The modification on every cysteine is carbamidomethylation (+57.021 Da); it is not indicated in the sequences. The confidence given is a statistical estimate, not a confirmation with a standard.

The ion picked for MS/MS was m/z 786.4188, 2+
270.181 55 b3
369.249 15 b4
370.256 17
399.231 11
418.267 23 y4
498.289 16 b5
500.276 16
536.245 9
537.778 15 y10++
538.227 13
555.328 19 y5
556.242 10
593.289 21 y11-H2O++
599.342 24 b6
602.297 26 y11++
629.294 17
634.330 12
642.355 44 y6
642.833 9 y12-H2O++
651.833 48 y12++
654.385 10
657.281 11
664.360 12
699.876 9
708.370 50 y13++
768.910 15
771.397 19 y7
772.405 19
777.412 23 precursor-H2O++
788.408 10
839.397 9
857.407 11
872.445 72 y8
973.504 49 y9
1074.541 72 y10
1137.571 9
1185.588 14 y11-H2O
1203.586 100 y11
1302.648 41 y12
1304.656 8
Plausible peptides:
1. GVIVETTTESHTVAK - confident, 99%
Modifications: none; Monoisotopic mass: 1570.8203 Da; Mass error: +1.8 ppm; Explained intensity: 77%; Bond coverage: 10 of 14

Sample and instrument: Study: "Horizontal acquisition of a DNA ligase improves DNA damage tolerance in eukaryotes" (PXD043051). Sample from Adineta vaga. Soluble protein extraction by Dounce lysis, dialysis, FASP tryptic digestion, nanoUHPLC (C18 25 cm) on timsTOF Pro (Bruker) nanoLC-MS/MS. Conditions of this sample: material: whole animal soluble protein extract. Protein cleavage by trypsin. Acquisition instrument: timsTOF Pro.